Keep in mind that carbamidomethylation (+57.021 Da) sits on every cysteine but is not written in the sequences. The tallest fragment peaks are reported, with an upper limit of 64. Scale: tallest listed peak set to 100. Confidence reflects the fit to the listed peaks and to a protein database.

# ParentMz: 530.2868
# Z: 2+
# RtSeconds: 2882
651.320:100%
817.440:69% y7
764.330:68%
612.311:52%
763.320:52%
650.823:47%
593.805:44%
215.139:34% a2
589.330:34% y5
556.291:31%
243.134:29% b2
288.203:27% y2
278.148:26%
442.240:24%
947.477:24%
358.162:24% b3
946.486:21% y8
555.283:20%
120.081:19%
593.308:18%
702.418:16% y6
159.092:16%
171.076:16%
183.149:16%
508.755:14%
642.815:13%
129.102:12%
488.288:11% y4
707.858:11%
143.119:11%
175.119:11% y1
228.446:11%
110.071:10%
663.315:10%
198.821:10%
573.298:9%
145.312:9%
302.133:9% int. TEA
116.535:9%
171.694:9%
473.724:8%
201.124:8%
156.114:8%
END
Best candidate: LEDITEALR
Certainty: 99%
Close rivals: none
Modifications: none
Elemental formula: C45H78N12O17
Calculated mass: 1058.5608 Da
Precursor error: -1.6 ppm
Bonds covered: 7 of 8
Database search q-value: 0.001
Organism: Rattus norvegicus

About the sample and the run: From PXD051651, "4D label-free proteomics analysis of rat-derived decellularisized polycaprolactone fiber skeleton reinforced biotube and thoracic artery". Organism(s): Rattus norvegicus. Decellularized scaffolds trypsin-digested; peptides separated on EASY-nLC 1000 nano-UHPLC, NSI ionization, analysed label-free (4D) on Orbitrap Exploris 480. Sample details: material: decellularized polycaprolactone fiber reinforced biotube. The proteins underwent trypsin digestion. Fragmentation: HCD.